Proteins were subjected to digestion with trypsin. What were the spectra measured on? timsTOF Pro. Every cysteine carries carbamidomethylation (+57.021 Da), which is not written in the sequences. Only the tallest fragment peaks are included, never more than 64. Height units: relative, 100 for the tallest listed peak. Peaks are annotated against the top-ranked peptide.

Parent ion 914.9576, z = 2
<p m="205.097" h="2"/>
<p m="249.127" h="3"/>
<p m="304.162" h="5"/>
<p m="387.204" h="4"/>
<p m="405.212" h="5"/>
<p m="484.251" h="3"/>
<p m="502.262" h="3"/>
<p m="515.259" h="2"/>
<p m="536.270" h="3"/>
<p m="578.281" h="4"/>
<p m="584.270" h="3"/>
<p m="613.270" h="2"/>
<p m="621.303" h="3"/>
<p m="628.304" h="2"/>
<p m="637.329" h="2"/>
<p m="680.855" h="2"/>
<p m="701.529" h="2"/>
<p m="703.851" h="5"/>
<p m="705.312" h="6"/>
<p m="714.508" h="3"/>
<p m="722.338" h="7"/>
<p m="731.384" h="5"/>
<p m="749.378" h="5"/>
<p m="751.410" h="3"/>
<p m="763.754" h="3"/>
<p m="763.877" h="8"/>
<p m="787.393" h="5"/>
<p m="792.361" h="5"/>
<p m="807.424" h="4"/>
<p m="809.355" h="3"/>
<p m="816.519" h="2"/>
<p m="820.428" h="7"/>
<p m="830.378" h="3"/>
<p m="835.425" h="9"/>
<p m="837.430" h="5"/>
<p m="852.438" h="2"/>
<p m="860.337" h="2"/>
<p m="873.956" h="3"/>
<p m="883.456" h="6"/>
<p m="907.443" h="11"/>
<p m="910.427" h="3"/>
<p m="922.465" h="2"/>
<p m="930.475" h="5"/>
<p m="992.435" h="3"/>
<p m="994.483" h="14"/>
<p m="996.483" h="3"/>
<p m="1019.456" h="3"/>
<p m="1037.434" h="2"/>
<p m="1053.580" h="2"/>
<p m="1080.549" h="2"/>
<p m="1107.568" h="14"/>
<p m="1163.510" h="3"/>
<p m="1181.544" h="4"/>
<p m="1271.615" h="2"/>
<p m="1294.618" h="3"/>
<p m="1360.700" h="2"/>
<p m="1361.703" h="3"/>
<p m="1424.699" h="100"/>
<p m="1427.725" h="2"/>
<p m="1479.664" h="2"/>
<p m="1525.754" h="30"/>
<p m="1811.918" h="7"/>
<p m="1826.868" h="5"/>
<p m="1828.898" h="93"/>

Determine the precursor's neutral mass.
1827.901 Da, calculated as (m/z − 1.00728) × 2.

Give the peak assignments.
749.378 -> y(6), 820.428 -> y(7) +A, 907.443 -> y(8) +S, 994.483 -> y(9) +S, 1107.568 -> y(10) +L, 1424.699 -> y(13) +PGY, 1525.754 -> y(14) +T, 205.097 -> b(2) +FG, 304.162 -> b(3) +V, 405.212 -> b(4) +T, 502.262 -> b(5) +P, 722.338 -> b(7) +GY, 835.425 -> b(8) +L, 922.465 -> b(9) +S, 1080.549 -> b(11) +SA, 1294.618 -> b(13) +DV, 731.384 -> y(6)-H2O, 1360.700 -> y(13)-CH4SO, 703.851 -> y(13)-H2O++, 387.204 -> b(4)-H2O, 484.251 -> b(5)-H2O, 1828.898 -> precursor, 1361.703 -> y(13)-CH4SO isotope

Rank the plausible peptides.
FGVTPGYLSSADVM[Oxidation]QIK (near certain, 99%)

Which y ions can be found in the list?
y6, y7, y8, y9, y10, y13 and y14.

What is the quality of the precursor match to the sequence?
Calculated m/z: 914.9611; error: -3.8 ppm.